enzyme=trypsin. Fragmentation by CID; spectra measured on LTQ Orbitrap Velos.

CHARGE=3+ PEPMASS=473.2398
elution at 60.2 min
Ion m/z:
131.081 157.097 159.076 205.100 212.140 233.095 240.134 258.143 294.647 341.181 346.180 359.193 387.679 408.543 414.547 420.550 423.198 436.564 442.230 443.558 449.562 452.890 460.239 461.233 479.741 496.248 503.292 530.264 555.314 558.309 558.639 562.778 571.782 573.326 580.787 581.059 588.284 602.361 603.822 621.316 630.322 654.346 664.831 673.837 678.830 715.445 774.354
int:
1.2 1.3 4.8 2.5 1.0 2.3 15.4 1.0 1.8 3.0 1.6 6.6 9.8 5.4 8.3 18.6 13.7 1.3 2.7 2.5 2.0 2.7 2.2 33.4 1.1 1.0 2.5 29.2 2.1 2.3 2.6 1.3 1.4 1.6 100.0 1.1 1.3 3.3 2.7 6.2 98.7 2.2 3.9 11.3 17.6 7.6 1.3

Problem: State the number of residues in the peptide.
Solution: 13 residues in total.

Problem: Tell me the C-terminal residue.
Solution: Arginine [R].

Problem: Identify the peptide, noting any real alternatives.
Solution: ASVTTIAGEFHER, probability 99%

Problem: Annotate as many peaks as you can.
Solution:
588.284 y4
294.647 y4++
774.354 y6
387.679 y6++
423.198 y7++
479.741 y8++
530.264 y9++
580.787 y10++
630.322 y11++
420.550 y11+++
673.837 y12++
449.562 y12+++
159.076 b2
258.143 b3
359.193 b4
460.239 b5
573.326 b6
571.782 y10-H2O++
621.316 y11-H2O++
664.831 y12-H2O++
240.134 b3-H2O
341.181 b4-H2O
442.230 b5-H2O
555.314 b6-H2O
131.081 a2